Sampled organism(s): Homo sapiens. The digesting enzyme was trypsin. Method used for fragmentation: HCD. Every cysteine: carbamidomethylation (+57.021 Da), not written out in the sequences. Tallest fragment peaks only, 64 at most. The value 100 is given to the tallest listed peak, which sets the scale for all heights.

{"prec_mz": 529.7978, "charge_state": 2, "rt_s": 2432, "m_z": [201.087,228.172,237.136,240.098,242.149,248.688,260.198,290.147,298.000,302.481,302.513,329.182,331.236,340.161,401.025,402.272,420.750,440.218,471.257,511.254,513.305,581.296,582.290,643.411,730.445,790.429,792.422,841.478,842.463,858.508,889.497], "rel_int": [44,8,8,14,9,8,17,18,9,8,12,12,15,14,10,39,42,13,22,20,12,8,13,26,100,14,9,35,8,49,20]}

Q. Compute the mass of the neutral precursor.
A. 1057.581 Da, obtained as 2 × (m/z − 1.00728).

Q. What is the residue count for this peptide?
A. Number of residues: 10.

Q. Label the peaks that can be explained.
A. 260.198 -> y2, 331.236 -> y3, 402.272 -> y4, 643.411 -> y6, 730.445 -> y7, 858.508 -> y8, 201.087 -> b2, 513.305 -> y5-NH3, 841.478 -> y8-NH3, 420.750 -> y8-H2O 2+, 511.254 -> b5-H2O, 242.149 -> int LQ, 329.182 -> int QSL

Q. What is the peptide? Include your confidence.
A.
1. AEQSLQAAIK | 99%

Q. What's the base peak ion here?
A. The identity of the m/z 730.445 peak is y7: the last 7 residues (SLQAAIK), charge 1+.

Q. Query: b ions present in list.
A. b2.

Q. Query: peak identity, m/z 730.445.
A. The peak at m/z 730.445 is the ion y7, which here means the last 7 residues (SLQAAIK), charge 1+.